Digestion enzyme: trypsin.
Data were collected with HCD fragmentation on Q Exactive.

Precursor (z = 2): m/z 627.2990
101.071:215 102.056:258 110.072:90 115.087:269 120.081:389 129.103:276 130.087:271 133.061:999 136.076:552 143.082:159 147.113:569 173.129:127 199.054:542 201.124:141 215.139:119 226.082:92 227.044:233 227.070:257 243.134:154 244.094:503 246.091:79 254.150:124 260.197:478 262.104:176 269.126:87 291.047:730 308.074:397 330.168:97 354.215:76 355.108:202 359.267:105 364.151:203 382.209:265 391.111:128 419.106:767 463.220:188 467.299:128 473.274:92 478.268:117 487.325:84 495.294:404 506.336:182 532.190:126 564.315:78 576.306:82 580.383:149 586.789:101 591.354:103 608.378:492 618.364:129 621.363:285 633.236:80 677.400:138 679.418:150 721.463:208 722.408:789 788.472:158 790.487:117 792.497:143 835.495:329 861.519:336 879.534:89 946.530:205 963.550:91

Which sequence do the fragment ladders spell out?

The neutral mass calculated from the precursor m/z 627.2990 and charge 2+ is 1252.583 Da.

Starting from water plus a proton (19.018), the y series reads from the C-terminus:
y1 147.113: +128.095 = K
y2 260.197: +113.084 = L/I
y3 359.267: +99.070 = V
y4 506.336: +147.069 = F
y5 621.363: +115.027 = D
y6 722.408: +101.045 = T
y7 835.495: +113.087 = L/I
y8 963.550: +128.055 = Q
Subtract the last y ion from the whole peptide (MH+): 290.04 = a gap that this step does not resolve

The b-ion series, read from the N-terminus, with a start of 1.007 (one proton):
b? 291.047: +290.040 = a gap that this step does not resolve
b? 419.106: +128.059 = Q
b? 532.190: +113.084 = L/I
b? 633.236: +101.046 = T

Result: [290.040]QLTDFVLK, incomplete where a mass is shown. L = Leu or Ile.

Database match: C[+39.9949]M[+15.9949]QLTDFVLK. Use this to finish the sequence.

C[+39.9949]M[+15.9949] weighs 290.039, for the gap of 290.040.
Whole peptide: calculated 1252.583 Da, measured 1252.583.

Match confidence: 0.90
Assignments:
immonium Q: 101.071
immonium F: 120.081
y1-H2O: 129.103
y1-NH3: 130.087
y1: 147.113
y2: 260.197
b2: 291.047
internal-LTD: 330.168
b3-CH4SO: 355.108
y3: 359.267
internal-TDF: 364.151
a3: 391.111
b3: 419.106
internal-TDFV: 463.220
y8-H2O(2+): 473.274
y4: 506.336
b4: 532.190
y5: 621.363
b5: 633.236
y6: 722.408
y7: 835.495
y8-NH3: 946.530
y8: 963.550